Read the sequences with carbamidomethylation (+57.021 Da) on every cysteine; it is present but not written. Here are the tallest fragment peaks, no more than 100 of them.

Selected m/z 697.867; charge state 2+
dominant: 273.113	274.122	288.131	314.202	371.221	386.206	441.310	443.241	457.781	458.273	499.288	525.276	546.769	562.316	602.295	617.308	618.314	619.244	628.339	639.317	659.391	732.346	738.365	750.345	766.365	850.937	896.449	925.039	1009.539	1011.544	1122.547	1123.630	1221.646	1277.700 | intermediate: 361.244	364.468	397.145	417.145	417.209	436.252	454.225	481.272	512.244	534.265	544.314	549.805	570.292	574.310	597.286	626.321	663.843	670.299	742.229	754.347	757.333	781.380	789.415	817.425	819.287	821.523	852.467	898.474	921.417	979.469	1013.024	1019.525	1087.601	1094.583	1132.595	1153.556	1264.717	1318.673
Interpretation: SANILDCFLTLK [90%]
Modified residues: only the fixed ones
Molecular formula: C62H103N15O19S
Theoretical neutral mass: 1393.7275 Da
Matched intensity: 19%
Bonds covered: 4 of 11
Source protein: Cilia and flagella associated protein 92 (Cfap92, A0A571BDQ7)
Species: Mus musculus
Neutral mass: 1393.719 Da
Order taken from the database: S1-I4, D6-F8, T10-K12
Ion assignments:
361.244: y3
386.206: b4
481.272: b5-H2O
499.288: b5
597.286: b6-NH3
896.449: y7
921.417: b8
1009.539: y8

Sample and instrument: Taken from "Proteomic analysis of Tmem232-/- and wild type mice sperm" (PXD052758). The biological material was derived from Mus musculus. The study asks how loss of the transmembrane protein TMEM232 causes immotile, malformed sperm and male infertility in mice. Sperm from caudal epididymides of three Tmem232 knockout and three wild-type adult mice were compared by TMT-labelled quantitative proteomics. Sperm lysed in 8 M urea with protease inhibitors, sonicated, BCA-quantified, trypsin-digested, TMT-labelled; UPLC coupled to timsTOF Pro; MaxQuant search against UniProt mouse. Conditions of this sample: material: sperm from caudal epididymis; time: 8 weeks old; multiplexed genotypes: Tmem232 knockout and wild type. Protease for the digest: trypsin. These spectra were measured on timsTOF Pro. Fragment m/z values are singly charged equivalents where a charge could be assigned, and as recorded otherwise.